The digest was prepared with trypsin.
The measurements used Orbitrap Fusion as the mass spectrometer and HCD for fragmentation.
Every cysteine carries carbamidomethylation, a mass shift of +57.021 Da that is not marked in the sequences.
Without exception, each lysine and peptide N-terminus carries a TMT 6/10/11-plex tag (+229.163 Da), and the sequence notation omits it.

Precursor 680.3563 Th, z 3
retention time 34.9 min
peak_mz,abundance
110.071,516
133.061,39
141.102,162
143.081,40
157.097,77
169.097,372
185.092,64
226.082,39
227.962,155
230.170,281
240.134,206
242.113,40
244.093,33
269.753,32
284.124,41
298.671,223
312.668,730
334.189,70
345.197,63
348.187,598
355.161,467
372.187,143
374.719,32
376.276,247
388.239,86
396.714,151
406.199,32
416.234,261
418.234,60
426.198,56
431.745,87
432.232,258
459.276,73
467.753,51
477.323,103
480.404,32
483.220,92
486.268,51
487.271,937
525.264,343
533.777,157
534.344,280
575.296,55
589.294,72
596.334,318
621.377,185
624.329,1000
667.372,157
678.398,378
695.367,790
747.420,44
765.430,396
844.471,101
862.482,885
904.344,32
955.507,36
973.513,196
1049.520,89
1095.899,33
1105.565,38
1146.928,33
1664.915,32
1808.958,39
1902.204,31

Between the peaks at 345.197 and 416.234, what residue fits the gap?
A gap of 71.037 fits alanine (A), residue mass 71.037.

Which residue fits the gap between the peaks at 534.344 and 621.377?
The peaks are 87.033 apart, matching serine (S) with residue mass 87.032.

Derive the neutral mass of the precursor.
Evaluating 3 × (m/z − 1.00728) gives 2038.047 Da.

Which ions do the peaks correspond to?
* 376.28 = y1
* 477.32 = y2
* 534.34 = y3
* 621.38 = y4
* 678.40 = y5
* 765.43 = y6
* 862.48 = y7
* 431.75 = y7^2
* 1105.57 = y9
* 345.20 = b1
* 416.23 = b2
* 487.27 = b3
* 624.33 = b4
* 312.67 = b4^2
* 695.37 = b5
* 348.19 = b5^2
* 396.71 = b6^2
* 432.23 = b7^2
* 467.75 = b8^2
* 1049.52 = b9
* 525.26 = b9^2
* 589.29 = b10^2
* 747.42 = y6-H2O
* 844.47 = y7-H2O
* 973.51 = y8-NH3
* 388.24 = a2
* 459.28 = a3
* 596.33 = a4
* 667.37 = a5
* 141.10 = int(AP-CO)
* 143.08 = int(AA)
* 157.10 = int(PS-CO)
* 169.10 = int(AP)
* 185.09 = int(PS)
* 240.13 = int(APA)
* 242.11 = int(PSG)
* 244.09 = int(DQ)
* 355.16 = int(PAAD)
* 483.22 = int(PAADQ)
* 110.07 = immonium H
* 230.17 = cleaved tag

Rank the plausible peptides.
{"DAAHAPAADQPSGSGTK": "99%"}